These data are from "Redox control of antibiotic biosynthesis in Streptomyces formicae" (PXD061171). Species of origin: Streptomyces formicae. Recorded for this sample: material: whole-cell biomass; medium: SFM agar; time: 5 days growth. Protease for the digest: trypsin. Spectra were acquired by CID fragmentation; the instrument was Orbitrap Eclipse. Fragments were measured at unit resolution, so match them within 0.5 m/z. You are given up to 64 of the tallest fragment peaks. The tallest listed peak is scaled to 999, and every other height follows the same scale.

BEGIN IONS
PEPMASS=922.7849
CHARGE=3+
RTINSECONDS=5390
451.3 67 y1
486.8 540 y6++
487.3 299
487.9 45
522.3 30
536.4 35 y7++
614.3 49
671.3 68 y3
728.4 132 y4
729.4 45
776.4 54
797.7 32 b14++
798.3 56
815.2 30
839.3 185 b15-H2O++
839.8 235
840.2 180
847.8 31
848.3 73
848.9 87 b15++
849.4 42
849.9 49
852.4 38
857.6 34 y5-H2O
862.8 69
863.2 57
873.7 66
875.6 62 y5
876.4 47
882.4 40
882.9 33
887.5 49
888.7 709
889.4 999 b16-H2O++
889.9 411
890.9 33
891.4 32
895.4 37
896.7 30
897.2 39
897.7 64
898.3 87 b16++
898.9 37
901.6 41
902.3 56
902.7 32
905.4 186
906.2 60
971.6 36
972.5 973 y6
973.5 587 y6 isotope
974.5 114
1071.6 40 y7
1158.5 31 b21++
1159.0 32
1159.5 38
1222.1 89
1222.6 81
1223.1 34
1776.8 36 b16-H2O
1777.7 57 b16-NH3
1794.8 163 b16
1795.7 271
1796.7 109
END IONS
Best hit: AGTVWVNC(+57.02)YEEGDLTVPFGGYK(+304.21)
Posterior probability: 90%
Calculated monoisotopic mass: 2765.3332 Da | Protein: Aldehyde dehydrogenase (KY5_2591, A0A291Q7D2) | Residues: 457-478 | Taxon: Streptomyces formicae